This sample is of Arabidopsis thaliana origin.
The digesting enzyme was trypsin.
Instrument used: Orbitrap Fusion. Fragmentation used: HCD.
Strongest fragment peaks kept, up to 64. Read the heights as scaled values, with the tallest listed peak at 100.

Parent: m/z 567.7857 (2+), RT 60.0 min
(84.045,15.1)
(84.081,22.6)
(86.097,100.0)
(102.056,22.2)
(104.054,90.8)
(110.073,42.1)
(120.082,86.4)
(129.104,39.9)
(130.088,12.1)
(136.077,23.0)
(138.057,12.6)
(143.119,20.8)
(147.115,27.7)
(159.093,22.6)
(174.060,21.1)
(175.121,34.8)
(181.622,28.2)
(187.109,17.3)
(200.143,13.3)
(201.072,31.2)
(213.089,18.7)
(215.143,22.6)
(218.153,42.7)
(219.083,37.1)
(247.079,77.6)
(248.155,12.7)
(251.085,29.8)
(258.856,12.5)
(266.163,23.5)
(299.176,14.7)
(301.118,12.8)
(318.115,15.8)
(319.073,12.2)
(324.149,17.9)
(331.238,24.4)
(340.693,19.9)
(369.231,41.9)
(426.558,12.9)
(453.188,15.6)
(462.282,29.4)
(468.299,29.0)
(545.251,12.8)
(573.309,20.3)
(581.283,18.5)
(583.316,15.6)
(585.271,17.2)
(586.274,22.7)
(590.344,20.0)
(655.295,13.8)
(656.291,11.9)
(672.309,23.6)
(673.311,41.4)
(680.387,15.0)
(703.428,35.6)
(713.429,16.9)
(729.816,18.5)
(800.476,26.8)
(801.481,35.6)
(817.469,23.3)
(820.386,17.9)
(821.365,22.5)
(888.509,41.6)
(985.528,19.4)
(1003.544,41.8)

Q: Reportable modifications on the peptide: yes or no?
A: Modifications to report: none.

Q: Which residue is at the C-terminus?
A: K, lysine.

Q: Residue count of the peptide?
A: 10 residues.

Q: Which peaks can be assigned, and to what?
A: 147.115 is y1; 218.153 is y2; 331.238 is y3; 462.282 is y4; 590.344 is y5; 703.428 is y6; 817.469 is y7; 888.509 is y8; 1003.544 is y9; 247.079 is b2; 318.115 is b3; 545.251 is b5; 673.311 is b6; 129.104 is y1-H2O; 130.088 is y1-NH3; 200.143 is y2-H2O; 573.309 is y5-NH3; 985.528 is y9-H2O; 655.295 is b6-H2O; 219.083 is a2; 299.176 is internal ANL; 301.118 is internal DAN; 84.045 is imm(Q-NH3); 84.081 is imm(K-NH3); 86.097 is imm(L/I); 104.054 is imm(M)

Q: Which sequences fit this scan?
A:
1) MDANLQMIAK (99%)

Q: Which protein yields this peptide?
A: Calcium-transporting ATPase 1, endoplasmic reticulum-type (ECA1, P92939), residues 433 to 442 (other genes whose proteins hold it: 6).

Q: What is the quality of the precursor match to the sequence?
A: The deviation from the calculated m/z of 567.7859 is -0.4 ppm.